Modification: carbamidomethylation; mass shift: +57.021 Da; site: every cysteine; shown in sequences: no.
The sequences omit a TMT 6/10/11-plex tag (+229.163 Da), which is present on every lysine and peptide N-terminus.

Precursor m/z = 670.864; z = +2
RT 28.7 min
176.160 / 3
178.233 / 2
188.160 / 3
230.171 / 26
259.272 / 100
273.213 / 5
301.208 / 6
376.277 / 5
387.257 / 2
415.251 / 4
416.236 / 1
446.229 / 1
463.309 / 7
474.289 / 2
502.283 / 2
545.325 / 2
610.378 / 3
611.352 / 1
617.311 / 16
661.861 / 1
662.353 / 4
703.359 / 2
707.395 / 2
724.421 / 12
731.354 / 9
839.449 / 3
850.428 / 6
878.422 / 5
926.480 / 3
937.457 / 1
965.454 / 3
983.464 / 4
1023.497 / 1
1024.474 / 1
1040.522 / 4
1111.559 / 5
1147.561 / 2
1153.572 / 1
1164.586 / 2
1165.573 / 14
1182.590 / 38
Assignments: 376.277 y(1) | 463.309 y(2) | 610.378 y(3) | 724.421 y(4) | 839.449 y(5) | 926.480 y(6) | 1040.522 y(7) | 301.208 b(1) | 415.251 b(2) | 502.283 b(3) | 617.311 b(4) | 731.354 b(5) | 878.422 b(6) | 965.454 b(7) | 707.395 y(4)-NH3 | 1023.497 y(7)-NH3 | 273.213 a(1) | 387.257 a(2) | 474.289 a(3) | 703.359 a(5) | 850.428 a(6) | 937.457 a(7) | 661.861 p-H2O++ | 662.353 p-NH3++ | 230.171 cleaved tag
Peptide call: ANSN[+0.9840]NFSK
Conf.: very high
Monoisotopic mass: 1339.7138 Da | Backbone bonds with an ion: 7 of 7 | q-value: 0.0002 | Source protein: Small, acid-soluble spore protein gamma-type (sspE, P07784) | Location: 2-9 | Protein's organism: Bacillus subtilis | Precursor neutral mass: 1339.713 Da | Residues whose order the peaks leave open: none

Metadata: Source species: Bacillus subtilis PY79. Sample details: strain: PY79; material: mature spores; extract: high pH reversed-phase peptide fraction; fraction: 3. The peptides result from digestion with trypsin. Mass spectrometer used: Orbitrap Fusion.